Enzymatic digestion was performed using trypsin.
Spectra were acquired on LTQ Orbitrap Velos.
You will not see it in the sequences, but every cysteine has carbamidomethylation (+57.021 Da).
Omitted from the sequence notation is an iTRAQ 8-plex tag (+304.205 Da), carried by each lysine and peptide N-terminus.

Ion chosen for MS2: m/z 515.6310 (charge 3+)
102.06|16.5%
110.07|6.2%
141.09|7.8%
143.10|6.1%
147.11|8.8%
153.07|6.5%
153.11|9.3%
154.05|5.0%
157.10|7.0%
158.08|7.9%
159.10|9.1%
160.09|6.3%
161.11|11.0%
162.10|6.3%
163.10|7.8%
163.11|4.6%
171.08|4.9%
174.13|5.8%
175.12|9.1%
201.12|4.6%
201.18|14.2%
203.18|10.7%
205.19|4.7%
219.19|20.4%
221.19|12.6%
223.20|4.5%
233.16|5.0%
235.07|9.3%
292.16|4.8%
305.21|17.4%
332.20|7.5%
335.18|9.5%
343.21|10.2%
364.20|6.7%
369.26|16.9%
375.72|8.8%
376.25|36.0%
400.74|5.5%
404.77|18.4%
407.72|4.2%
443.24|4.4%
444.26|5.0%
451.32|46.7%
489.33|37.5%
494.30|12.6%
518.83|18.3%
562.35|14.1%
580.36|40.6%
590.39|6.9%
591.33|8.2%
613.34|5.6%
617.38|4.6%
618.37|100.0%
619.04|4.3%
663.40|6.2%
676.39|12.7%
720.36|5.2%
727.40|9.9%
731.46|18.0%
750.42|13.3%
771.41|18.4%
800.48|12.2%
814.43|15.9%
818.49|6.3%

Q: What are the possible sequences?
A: ALQ[Deamidated]ISM[Oxidation]EK
Estimated confidence: 99%
Other contenders: none close

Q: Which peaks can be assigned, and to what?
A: 102.06 imm E | 201.12 internal-IS | 235.07 internal-SM[Oxidation] | 305.21 intact tag | 332.20 y3-CH4SO 2+ | 364.20 y3 2+ | 375.72 y4-CH4SO 2+ | 376.25 b1 | 407.72 y4 2+ | 451.32 y1 | 489.33 b2 | 494.30 p-CH4SO 3+ | 562.35 y2-H2O | 580.36 y2 | 618.37 b3 | 663.40 y3-CH4SO | 727.40 y3 | 731.46 b4 | 750.42 y4-CH4SO | 800.48 b5-H2O | 814.43 y4 | 818.49 b5